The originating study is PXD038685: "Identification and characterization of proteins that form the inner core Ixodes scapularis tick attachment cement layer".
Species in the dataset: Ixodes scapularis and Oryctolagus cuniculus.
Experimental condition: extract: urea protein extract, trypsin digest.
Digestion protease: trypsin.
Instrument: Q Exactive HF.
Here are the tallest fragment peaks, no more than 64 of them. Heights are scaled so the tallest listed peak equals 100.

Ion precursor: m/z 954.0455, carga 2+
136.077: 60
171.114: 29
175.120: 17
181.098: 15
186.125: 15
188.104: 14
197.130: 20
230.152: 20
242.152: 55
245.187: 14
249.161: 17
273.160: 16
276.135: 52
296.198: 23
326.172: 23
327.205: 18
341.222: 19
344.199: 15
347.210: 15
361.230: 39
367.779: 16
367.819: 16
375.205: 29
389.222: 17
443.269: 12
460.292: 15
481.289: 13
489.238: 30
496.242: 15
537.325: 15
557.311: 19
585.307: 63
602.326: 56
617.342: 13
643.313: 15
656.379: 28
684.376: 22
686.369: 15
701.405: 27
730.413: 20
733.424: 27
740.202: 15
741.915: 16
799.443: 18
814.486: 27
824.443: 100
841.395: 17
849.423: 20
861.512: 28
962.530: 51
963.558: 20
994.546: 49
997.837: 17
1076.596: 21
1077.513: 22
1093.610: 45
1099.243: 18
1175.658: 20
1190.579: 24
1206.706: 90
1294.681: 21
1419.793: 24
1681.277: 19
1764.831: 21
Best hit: IGAFVNVLMTKPDLYLL (very high, 99%)
Elemental formula: C91H147N19O23S; Backbone bonds with an ion: 10 of 16
Ions assigned:
136.077: imm. Y
171.114: b_2
242.152: b_3
245.187: y_2
276.135: int GAF
326.172: int PDL
327.205: int NVL
344.199: int VLM
375.205: int GAFV
389.222: b_4
489.238: int PDLY
585.307: b_6-NH3
602.326: b_6
684.376: b_7-NH3
701.405: b_7
733.424: y_6
741.915: b_14-NH3++
814.486: b_8
861.512: y_7
1076.596: y_9-NH3
1093.610: y_9
1206.706: y_10
1419.793: y_12